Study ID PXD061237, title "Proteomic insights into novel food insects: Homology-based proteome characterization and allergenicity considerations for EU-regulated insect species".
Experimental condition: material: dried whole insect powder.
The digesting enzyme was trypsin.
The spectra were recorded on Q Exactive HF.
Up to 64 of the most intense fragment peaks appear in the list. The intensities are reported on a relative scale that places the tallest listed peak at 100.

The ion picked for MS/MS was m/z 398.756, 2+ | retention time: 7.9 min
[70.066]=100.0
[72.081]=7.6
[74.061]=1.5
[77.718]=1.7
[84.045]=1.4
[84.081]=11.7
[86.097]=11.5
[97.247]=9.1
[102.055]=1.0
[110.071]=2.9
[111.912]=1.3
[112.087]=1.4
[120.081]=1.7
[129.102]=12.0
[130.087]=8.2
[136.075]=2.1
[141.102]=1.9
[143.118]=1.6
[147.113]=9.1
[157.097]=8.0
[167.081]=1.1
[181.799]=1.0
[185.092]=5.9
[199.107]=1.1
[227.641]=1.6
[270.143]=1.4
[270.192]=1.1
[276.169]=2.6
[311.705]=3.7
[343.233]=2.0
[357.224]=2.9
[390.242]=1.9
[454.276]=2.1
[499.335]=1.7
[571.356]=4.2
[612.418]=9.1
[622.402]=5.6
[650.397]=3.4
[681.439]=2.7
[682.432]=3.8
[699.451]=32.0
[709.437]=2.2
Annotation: 70.07 immonium P, 72.08 immonium V, 84.08 immonium K-NH3, 86.10 immonium L/I, 112.09 immonium R-NH3, 129.10 y1-H2O, 130.09 y1-NH3, 147.11 y1, 157.10 a2, 167.08 b2-H2O, 185.09 b2, 227.64 b4++, 270.19 int(LR), 276.17 b5++, 343.23 y3, 357.22 int(SLR), 390.24 precursor-NH3++, 454.28 b4, 499.34 y4, 612.42 y5, 622.40 a6, 650.40 b6, 681.44 y6-H2O, 699.45 y6
Proposed peptide: PSLRPVK
Est. probability: 99%
Formula: C36H65N11O9
Matched intensity: 85%
Bonds covered: 6 of 6